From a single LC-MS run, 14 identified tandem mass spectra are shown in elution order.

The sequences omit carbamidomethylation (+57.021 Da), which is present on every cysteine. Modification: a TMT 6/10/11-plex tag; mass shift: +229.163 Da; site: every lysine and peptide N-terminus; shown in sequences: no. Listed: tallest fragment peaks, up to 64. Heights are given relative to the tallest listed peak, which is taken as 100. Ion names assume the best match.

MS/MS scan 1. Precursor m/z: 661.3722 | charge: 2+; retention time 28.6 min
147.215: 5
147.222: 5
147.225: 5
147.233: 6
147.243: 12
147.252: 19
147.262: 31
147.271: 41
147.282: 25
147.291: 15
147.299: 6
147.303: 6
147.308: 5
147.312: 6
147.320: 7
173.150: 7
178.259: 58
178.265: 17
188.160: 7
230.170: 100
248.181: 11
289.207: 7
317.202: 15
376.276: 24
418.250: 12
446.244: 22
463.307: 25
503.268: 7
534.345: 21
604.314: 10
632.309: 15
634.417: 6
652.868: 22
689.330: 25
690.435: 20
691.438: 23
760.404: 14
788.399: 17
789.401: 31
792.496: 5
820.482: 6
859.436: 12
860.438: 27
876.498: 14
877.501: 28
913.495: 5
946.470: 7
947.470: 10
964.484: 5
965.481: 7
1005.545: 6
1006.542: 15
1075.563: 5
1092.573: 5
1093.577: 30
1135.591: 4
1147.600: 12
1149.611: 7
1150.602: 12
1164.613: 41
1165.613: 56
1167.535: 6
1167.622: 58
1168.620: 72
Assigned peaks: {"y(1) +K": 376.276, "y(2) +S": 463.307, "y(3) +A": 534.345, "y(5) +GV": 690.435, "y(7) +GE": 876.498, "y(8) +E": 1005.545, "b(1) +S": 317.202, "b(2) +E": 446.244, "b(3) +G": 503.268, "b(4) +E": 632.309, "b(5) +G": 689.330, "b(6) +V": 788.399, "b(7) +A": 859.436, "b(8) +S": 946.470, "a(1)": 289.207, "a(2)": 418.250, "a(4)": 604.314, "a(6)": 760.404, "cleaved tag": 230.170}
Putative IDs:
1. SEGEGVASK (almost certain, 99%)
Modifications: only the fixed ones
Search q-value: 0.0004
Protein: 5'-3' exoribonuclease 1 (Xrn1, G3GSY8)
Residues: 405-413

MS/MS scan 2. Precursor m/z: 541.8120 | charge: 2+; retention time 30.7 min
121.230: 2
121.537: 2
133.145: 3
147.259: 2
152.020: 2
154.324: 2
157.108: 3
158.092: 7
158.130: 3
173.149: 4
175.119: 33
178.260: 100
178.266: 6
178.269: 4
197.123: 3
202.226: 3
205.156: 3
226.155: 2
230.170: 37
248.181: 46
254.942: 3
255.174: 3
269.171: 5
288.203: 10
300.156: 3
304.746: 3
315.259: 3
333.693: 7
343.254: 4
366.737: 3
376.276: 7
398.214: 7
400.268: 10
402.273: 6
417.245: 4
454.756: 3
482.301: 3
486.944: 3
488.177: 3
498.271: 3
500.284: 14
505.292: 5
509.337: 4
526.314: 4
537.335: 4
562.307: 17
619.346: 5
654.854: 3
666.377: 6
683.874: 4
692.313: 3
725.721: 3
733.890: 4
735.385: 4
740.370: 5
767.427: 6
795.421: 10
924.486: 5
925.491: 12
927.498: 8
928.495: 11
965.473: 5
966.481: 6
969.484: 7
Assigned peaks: {"y(1) +R": 175.119, "y(2) +L": 288.203, "y(3) +E": 417.245, "y(6) +GHE": 740.370, "b(1) +L": 343.254, "b(3) +GH": 537.335, "b(4) +E": 666.377, "b(4)^2": 333.693, "b(5) +E": 795.421, "b(5)^2": 398.214, "b(6)^2 +L": 454.756, "y(1)-18": 157.108, "y(1)-17": 158.092, "a(1)": 315.259, "a(3)": 509.337, "a(5)": 767.427, "cleaved tag": 230.170}
Putative IDs:
1. LGHEELR (almost certain, 99%)
Modifications: only the fixed ones
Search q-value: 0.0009

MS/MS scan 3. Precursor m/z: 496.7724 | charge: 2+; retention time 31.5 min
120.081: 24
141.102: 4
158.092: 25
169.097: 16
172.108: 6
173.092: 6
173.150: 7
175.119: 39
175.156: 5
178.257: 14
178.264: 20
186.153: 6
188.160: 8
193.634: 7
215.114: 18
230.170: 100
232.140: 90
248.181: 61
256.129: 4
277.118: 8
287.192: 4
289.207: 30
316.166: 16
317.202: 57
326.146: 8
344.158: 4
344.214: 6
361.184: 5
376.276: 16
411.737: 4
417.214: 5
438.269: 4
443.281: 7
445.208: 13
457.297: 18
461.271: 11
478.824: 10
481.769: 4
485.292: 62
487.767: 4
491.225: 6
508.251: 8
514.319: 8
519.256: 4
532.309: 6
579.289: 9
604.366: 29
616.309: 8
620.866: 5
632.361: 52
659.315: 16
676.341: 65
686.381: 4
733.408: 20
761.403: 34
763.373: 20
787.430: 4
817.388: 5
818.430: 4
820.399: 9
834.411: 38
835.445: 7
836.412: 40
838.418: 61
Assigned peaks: {"y(1) +R": 175.119, "y(2) +G": 232.140, "y(3) +E": 361.184, "y(4) +F": 508.251, "y(5) +A": 579.289, "y(6) +P": 676.341, "b(1) +S": 317.202, "b(3) +PA": 485.292, "b(4) +F": 632.361, "b(5) +E": 761.403, "b(6) +G": 818.430, "y(1)-17": 158.092, "y(2)-17": 215.114, "y(3)-17": 344.158, "y(4)-17": 491.225, "y(6)-17": 659.315, "a(1)": 289.207, "a(3)": 457.297, "a(4)": 604.366, "a(5)": 733.408, "p-18^2": 487.767, "int. PA-28": 141.102, "int. PA": 169.097, "int. FE": 277.118, "int. PAF": 316.166, "int. PAFE": 445.208, "imm(F)": 120.081, "cleaved tag": 230.170}
Putative IDs:
1. SPAFEGR (almost certain, 99%)
Modifications: only the fixed ones
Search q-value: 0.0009
Protein: Death-inducer obliterator 1 (Dido1, A0A9J7G446)
Residues: 2140-2146

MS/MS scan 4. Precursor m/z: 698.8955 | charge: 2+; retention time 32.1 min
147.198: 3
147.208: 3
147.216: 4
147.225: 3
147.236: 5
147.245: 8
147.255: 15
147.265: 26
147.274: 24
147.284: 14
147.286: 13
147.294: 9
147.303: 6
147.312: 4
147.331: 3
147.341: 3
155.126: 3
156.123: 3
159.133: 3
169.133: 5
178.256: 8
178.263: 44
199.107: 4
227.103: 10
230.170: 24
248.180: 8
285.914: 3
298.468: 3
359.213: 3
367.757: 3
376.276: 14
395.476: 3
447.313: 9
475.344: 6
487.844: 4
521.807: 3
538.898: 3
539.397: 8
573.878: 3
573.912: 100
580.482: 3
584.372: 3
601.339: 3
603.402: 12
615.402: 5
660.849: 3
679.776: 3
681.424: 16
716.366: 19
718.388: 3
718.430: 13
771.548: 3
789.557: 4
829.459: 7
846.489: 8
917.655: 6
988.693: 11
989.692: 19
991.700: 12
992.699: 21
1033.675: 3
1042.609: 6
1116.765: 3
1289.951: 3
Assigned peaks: {"y(1) +K": 376.276, "y(2) +A": 447.313, "y(3) +H": 584.372, "y(4) +P": 681.424, "b(1) +E": 359.213, "b(3) +LE": 601.339, "b(4) +D": 716.366, "cleaved tag": 230.170}
Putative IDs:
1. ELEDPHAK (highly likely, 90%)
Modifications: only the fixed ones
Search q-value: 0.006

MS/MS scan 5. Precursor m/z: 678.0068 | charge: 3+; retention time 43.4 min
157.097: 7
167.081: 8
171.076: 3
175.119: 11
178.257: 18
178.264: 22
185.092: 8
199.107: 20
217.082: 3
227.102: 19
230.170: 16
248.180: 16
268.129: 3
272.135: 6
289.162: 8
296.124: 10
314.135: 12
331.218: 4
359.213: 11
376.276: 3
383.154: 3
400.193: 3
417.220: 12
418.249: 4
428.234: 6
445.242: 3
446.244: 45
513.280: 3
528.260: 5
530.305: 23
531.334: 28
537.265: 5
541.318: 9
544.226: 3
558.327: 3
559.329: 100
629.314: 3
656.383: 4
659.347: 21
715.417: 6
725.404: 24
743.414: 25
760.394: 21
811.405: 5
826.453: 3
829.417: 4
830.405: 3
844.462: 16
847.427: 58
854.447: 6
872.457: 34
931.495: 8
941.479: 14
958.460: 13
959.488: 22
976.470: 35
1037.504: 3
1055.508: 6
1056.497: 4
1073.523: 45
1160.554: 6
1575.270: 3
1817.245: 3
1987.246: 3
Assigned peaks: {"y(1) +R": 175.119, "y(2) +N": 289.162, "y(3) +Q": 417.220, "y(4) +L": 530.305, "y(5) +E": 659.347, "y(6) +T": 760.394, "y(7) +S": 847.427, "y(8) +E": 976.470, "y(9) +P": 1073.523, "y(9)^2": 537.265, "y(10) +S": 1160.554, "b(1) +E": 359.213, "b(2) +S": 446.244, "b(3) +L": 559.329, "b(4) +P": 656.383, "b(5) +S": 743.414, "b(6) +E": 872.457, "b(7) +S": 959.488, "y(2)-17": 272.135, "y(3)-17": 400.193, "y(4)-17": 513.280, "y(7)-18": 829.417, "y(7)-17": 830.405, "y(8)-18": 958.460, "y(9)-18": 1055.508, "y(9)-17": 1056.497, "y(9)-18^2": 528.260, "b(2)-18": 428.234, "b(3)-18": 541.318, "b(5)-18": 725.404, "b(6)-18": 854.447, "b(7)-18": 941.479, "a(1)": 331.218, "a(2)": 418.249, "a(3)": 531.334, "a(5)": 715.417, "a(6)": 844.462, "a(7)": 931.495, "int. PS-28": 157.097, "int. PS-18": 167.081, "int. PS": 185.092, "int. PE-28": 199.107, "int. SE": 217.082, "int. PE": 227.102, "int. PSE-18": 296.124, "int. PSE": 314.135, "int. PESTE": 544.226, "cleaved tag": 230.170}
Putative IDs:
1. ESLPSESPESTELQNR (almost certain, 99%)
Modifications: only the fixed ones
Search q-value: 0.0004

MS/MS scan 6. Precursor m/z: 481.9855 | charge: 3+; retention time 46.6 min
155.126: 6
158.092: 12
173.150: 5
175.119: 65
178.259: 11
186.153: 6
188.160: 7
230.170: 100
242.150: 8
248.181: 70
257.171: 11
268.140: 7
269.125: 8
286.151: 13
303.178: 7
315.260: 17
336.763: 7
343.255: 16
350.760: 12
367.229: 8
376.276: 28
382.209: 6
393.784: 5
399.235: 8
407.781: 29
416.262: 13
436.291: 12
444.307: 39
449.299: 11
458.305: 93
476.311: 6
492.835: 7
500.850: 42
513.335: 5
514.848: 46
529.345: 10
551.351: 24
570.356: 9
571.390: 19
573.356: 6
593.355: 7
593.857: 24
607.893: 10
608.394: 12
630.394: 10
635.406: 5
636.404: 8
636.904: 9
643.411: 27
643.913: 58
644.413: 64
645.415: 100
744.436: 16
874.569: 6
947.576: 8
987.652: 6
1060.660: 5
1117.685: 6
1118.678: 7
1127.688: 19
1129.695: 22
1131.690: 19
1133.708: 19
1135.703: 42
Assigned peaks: {"y(1) +R": 175.119, "y(2) +Q": 303.178, "y(3) +L": 416.262, "y(4) +I": 529.345, "y(5) +T": 630.394, "y(6) +N": 744.436, "y(7)^2 +K": 551.351, "b(1) +I": 343.255, "b(2)^2 +K": 350.760, "b(3)^2 +N": 407.781, "b(4)^2 +T": 458.305, "b(5)^2 +I": 514.848, "b(6)^2 +L": 571.390, "y(1)-17": 158.092, "y(2)-17": 286.151, "y(3)-17": 399.235, "b(4)-18^2": 449.299, "a(1)": 315.260, "p-17^3": 476.311, "int. KNT": 573.356, "cleaved tag": 230.170}
Putative IDs:
1. IKNTILQR (almost certain, 99%)
Modifications: only the fixed ones
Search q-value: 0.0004

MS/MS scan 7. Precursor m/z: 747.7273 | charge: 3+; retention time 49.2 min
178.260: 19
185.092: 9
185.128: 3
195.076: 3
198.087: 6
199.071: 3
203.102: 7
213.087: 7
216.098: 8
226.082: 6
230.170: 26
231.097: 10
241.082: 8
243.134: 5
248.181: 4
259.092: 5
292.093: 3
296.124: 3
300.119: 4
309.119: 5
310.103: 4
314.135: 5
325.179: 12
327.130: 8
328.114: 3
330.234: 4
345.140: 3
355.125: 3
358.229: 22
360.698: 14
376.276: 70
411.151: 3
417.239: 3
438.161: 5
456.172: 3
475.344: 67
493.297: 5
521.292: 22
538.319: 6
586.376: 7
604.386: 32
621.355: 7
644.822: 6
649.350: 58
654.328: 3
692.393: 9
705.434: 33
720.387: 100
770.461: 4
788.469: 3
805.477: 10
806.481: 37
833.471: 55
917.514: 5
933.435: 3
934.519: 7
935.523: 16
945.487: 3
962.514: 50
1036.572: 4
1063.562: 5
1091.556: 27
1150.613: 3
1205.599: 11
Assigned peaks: {"y(1) +K": 376.276, "y(2) +V": 475.344, "y(3) +E": 604.386, "y(4) +T": 705.434, "y(5) +T": 806.481, "y(6) +E": 935.523, "y(7) +T": 1036.572, "y(8) +N": 1150.613, "b(1) +Q": 358.229, "b(2) +Y": 521.292, "b(3) +Q": 649.350, "b(4) +A": 720.387, "b(5) +L": 833.471, "b(6) +E": 962.514, "b(7) +E": 1091.556, "b(8) +N": 1205.599, "y(3)-18": 586.376, "y(5)-18": 788.469, "y(6)-18": 917.514, "b(6)-17": 945.487, "a(1)": 330.234, "a(2)": 493.297, "a(3)": 621.355, "a(4)": 692.393, "a(5)": 805.477, "a(6)": 934.519, "a(7)": 1063.562, "int. TT-18": 185.092, "int. AL": 185.128, "int. NT-18": 198.087, "int. TT": 203.102, "int. TE-18": 213.087, "int. NT": 216.098, "int. TE": 231.097, "int. EE-18": 241.082, "int. LE": 243.134, "int. EE": 259.092, "int. ENT-18": 327.130, "int. ENT": 345.140, "cleaved tag": 230.170}
Putative IDs:
1. QYQALEENTETTEVK (almost certain, 99%)
Modifications: only the fixed ones
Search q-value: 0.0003
Protein: ASNSD1 upstream open reading frame protein (Asdurf, A0A9J7FBW0)
Residues: 82-96

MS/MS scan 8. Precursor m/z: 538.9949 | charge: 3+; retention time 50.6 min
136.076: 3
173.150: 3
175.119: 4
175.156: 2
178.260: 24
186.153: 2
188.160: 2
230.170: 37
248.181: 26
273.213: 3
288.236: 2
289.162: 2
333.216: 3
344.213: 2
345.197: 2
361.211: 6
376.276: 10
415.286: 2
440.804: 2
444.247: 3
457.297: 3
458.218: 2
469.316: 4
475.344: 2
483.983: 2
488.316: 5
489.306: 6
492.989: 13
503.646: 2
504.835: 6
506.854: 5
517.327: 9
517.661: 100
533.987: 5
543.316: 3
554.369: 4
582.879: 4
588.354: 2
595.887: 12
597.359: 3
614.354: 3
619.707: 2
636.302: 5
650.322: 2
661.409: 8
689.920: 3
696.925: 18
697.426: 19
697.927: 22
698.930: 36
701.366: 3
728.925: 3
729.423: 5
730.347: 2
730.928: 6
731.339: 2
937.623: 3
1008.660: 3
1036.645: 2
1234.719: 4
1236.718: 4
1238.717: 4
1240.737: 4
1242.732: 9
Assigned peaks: {"y(1) +K": 376.276, "y(3)^2 +FK": 440.804, "y(4) +G": 937.623, "y(4)^2": 469.316, "y(5) +A": 1008.660, "y(5)^2": 504.835, "y(6)^2 +V": 554.369, "b(1) +M": 361.211, "b(2)-64": 444.247, "b(3)-64": 543.316, "b(4)-64": 614.354, "a(1)": 333.216, "p-64^3": 517.661, "cleaved tag": 230.170}
Putative IDs:
1. MM[Oxidation]VAGFKK (highly likely, 85%)
Modifications: oxidation on M2
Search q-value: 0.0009

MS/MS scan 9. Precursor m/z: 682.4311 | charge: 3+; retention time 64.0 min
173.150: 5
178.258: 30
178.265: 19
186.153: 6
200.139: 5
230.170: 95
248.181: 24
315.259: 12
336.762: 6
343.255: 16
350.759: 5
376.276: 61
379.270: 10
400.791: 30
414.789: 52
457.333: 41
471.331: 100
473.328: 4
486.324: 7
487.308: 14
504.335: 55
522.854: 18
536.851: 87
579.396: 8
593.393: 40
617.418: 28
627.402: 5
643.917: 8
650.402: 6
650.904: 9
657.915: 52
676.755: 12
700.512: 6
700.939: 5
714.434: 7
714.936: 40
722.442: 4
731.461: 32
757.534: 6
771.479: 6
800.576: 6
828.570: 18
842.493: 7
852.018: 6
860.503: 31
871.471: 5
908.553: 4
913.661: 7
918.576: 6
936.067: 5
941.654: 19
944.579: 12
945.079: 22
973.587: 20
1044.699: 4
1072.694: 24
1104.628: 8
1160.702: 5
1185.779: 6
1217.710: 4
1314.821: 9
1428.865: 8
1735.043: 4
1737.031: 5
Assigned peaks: {"y(1) +K": 376.276, "y(2) +Q": 504.335, "y(3) +L": 617.418, "y(4) +N": 731.461, "y(5) +E": 860.503, "y(6) +L": 973.587, "y(7) +M": 1104.628, "y(8) +L": 1217.710, "y(11)^2 +KGA": 852.018, "b(1) +L": 343.255, "b(2) +K": 700.512, "b(2)^2": 350.759, "b(3) +G": 757.534, "b(3)^2": 379.270, "b(4) +A": 828.570, "b(4)^2": 414.789, "b(5) +L": 941.654, "b(5)^2": 471.331, "b(6) +M": 1072.694, "b(6)^2": 536.851, "b(7) +L": 1185.779, "b(7)^2": 593.393, "b(8) +E": 1314.821, "b(8)^2": 657.915, "b(9) +N": 1428.865, "b(9)^2": 714.936, "b(10)^2 +L": 771.479, "y(2)-18": 486.324, "y(2)-17": 487.308, "y(4)-17": 714.434, "y(5)-18": 842.493, "a(1)": 315.259, "a(4)": 800.576, "a(5)": 913.661, "a(6)": 1044.699, "p-17^3": 676.755, "cleaved tag": 230.170}
Putative IDs:
1. LKGALMLENLQK (almost certain, 99%)
Modifications: only the fixed ones
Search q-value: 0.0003

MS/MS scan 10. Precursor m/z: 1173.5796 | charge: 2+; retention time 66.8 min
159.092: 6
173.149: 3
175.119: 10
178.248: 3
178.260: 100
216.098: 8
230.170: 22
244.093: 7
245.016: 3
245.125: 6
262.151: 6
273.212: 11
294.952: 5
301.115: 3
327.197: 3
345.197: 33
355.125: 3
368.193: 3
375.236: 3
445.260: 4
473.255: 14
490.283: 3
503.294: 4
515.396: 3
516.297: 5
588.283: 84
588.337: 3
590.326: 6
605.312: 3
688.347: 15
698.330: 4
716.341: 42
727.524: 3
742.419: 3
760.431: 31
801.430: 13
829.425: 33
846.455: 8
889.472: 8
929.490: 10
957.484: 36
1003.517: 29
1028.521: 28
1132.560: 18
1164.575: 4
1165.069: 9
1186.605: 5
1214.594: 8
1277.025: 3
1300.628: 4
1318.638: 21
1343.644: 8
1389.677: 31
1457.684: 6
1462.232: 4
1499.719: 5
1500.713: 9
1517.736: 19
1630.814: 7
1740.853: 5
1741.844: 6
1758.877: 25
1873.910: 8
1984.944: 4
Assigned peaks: {"y(1) +R": 175.119, "y(2) +S": 262.151, "y(3) +I": 375.236, "y(4) +Q": 503.294, "y(5) +S": 590.326, "y(7) +GL": 760.431, "y(8) +E": 889.472, "y(9) +N": 1003.517, "y(10) +E": 1132.560, "y(11) +W": 1318.638, "y(12) +A": 1389.677, "y(13) +Q": 1517.736, "y(14) +L": 1630.814, "y(15) +Q": 1758.877, "y(16) +D": 1873.910, "b(1) +D": 345.197, "b(2) +Q": 473.255, "b(3) +D": 588.283, "b(4) +Q": 716.341, "b(5) +L": 829.425, "b(6) +Q": 957.484, "b(7) +A": 1028.521, "b(8) +W": 1214.594, "b(9) +E": 1343.644, "b(10) +N": 1457.684, "y(2)-17": 245.125, "y(7)-18": 742.419, "y(11)-18": 1300.628, "y(13)-18": 1499.719, "y(13)-17": 1500.713, "y(15)-18": 1740.853, "y(15)-17": 1741.844, "y(17)-17": 1984.944, "b(4)-18": 698.330, "a(2)": 445.260, "a(4)": 688.347, "a(5)": 801.430, "a(6)": 929.490, "a(8)": 1186.605, "p-18^2": 1164.575, "p-17^2": 1165.069, "int. SQ": 216.098, "int. QD": 244.093, "int. NEG": 301.115, "imm(W)": 159.092, "cleaved tag": 230.170}
Putative IDs:
1. DQDQLQAWENEGLSQISR (almost certain, 99%)
Modifications: only the fixed ones
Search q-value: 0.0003
Protein: UDP-N-acetylhexosamine pyrophosphorylase (Uap1, A0A9J7G2E2)
Residues: 128-145

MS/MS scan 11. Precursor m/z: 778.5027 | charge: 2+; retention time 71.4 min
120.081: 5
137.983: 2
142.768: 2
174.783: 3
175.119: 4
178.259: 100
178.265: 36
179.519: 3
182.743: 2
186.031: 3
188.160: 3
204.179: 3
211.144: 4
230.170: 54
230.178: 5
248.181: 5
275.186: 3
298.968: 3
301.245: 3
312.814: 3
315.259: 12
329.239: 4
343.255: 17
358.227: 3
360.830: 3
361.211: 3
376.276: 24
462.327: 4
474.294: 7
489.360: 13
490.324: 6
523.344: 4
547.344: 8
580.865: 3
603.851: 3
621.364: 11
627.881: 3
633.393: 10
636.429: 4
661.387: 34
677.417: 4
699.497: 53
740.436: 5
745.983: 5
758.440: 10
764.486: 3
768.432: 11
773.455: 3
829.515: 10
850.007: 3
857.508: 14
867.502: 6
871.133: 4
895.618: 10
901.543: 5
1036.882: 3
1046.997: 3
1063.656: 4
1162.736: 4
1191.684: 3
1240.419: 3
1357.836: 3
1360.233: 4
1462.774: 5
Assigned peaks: {"y(1) +K": 376.276, "y(2) +L": 489.360, "y(4) +PI": 699.497, "y(6) +PV": 895.618, "b(1) +L": 343.255, "b(2) +F": 490.324, "b(3) +G": 547.344, "b(4) +N": 661.387, "b(5) +P": 758.440, "b(6) +V": 857.508, "b(5)-18": 740.436, "a(1)": 315.259, "a(2)": 462.327, "a(4)": 633.393, "a(6)": 829.515, "imm(F)": 120.081, "cleaved tag": 230.170}
Putative IDs:
1. LFGNPVPILK (almost certain, 99%)
Modifications: only the fixed ones
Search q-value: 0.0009
Protein: Progranulin (Grn, A0A8C2QF35)
Residues: 285-294

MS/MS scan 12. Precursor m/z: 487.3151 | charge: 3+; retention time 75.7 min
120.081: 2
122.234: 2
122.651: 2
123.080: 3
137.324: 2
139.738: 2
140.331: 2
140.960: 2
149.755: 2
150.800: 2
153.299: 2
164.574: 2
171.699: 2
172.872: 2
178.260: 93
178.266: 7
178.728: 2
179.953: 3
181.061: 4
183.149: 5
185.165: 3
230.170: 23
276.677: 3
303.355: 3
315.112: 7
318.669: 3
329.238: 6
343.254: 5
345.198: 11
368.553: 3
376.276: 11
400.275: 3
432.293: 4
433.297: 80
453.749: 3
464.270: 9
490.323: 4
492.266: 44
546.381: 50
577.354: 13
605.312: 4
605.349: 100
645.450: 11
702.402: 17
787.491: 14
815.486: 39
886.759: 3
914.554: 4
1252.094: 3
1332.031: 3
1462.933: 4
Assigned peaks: {"y(1) +K": 376.276, "y(2) +G": 433.297, "y(3) +L": 546.381, "y(4) +V": 645.450, "b(1) +D": 345.198, "b(2) +F": 492.266, "b(3) +L": 605.349, "b(4) +P": 702.402, "b(5) +L": 815.486, "b(6) +V": 914.554, "a(2)": 464.270, "a(3)": 577.354, "a(5)": 787.491, "imm(F)": 120.081, "cleaved tag": 230.170}
Putative IDs:
1. DFLPLVLGK (almost certain, 99%)
Modifications: only the fixed ones
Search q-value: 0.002

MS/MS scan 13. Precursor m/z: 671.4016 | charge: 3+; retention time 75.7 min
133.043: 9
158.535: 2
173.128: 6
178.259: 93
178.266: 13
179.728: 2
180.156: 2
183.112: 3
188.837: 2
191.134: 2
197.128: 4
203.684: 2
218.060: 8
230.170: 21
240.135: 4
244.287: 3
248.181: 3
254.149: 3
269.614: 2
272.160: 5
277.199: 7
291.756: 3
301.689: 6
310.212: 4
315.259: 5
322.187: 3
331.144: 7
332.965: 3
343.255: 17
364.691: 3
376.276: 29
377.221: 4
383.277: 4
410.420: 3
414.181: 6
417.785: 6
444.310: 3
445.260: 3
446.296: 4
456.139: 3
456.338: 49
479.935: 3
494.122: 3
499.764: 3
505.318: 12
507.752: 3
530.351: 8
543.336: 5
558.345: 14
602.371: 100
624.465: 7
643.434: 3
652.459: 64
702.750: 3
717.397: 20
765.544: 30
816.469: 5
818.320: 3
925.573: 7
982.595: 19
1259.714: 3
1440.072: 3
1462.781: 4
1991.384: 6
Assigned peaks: {"y(1) +K": 376.276, "y(2) +E": 505.318, "y(3) +P": 602.371, "y(3)^2": 301.689, "y(4) +D": 717.397, "y(5) +V": 816.469, "b(1) +I": 343.255, "b(2) +L": 456.338, "b(4) +PV": 652.459, "b(5) +L": 765.544, "b(6) +C": 925.573, "b(7) +G": 982.595, "a(1)": 315.259, "a(4)": 624.465, "int. PV": 197.128, "int. CG": 218.060, "int. GLT-18": 254.149, "int. GLT": 272.160, "int. LPV": 310.212, "int. LCG": 331.144, "imm(C(cam))": 133.043, "cleaved tag": 230.170}
Putative IDs:
1. ILPVLCGLTVDPEK (almost certain, 99%)
Modifications: only the fixed ones
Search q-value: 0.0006
Protein: N-terminal kinase-like protein (Scyl1, G3IGT2)
Residues: 507-520

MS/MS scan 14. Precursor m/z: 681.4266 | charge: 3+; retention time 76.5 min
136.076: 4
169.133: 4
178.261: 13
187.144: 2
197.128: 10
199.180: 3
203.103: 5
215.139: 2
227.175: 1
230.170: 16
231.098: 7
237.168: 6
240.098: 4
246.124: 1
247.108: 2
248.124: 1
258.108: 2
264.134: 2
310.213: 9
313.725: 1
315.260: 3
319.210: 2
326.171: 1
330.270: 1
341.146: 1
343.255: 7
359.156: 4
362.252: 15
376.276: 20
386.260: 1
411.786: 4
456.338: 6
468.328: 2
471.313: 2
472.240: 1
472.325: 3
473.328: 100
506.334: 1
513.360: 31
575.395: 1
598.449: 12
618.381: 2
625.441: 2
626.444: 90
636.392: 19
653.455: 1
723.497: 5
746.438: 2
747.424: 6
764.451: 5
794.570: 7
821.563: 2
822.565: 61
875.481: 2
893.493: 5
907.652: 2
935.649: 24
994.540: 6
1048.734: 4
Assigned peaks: {"y(1) +K": 376.276, "y(2) +P": 473.328, "y(2)^2": 237.168, "y(3) +Y": 636.392, "y(4) +Q": 764.451, "y(5) +E": 893.493, "y(6) +T": 994.540, "b(1) +I": 343.255, "b(2) +L": 456.338, "b(3) +G": 513.360, "b(4) +I": 626.444, "b(5) +P": 723.497, "b(6) +V": 822.565, "b(7) +I": 935.649, "b(8) +I": 1048.734, "y(3)-18": 618.381, "y(4)-18": 746.438, "y(4)-17": 747.424, "y(5)-18": 875.481, "a(1)": 315.260, "a(4)": 598.449, "a(6)": 794.570, "a(7)": 907.652, "int. PV-28": 169.133, "int. IT-28": 187.144, "int. PV": 197.128, "int. II-28": 199.180, "int. TE-28": 203.103, "int. IT": 215.139, "int. II": 227.175, "int. TE": 231.098, "int. EQ-18": 240.098, "int. EQ": 258.108, "int. IPV": 310.213, "int. TEQ-18": 341.146, "int. TEQ": 359.156, "int. ITEQ": 472.240, "imm(Y)": 136.076, "cleaved tag": 230.170}
Putative IDs:
1. ILGIPVIITEQYPK (almost certain, 99%)
Modifications: only the fixed ones
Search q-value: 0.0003

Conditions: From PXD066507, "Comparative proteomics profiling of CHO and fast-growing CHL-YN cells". Sampled organism(s): Cricetulus griseus. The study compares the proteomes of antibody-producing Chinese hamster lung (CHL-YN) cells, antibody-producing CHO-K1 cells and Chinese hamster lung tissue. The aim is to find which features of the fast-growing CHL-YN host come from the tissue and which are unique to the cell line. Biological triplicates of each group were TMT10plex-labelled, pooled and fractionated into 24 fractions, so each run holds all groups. Experimental condition: tmt channels: CHO-K1-IgG cells, CHL-YN-IgG cells, lung tissue (triplicates); fraction: 23. Enzymatic digestion was performed using trypsin. The spectra come from Orbitrap Fusion Lumos, and fragmentation was by HCD.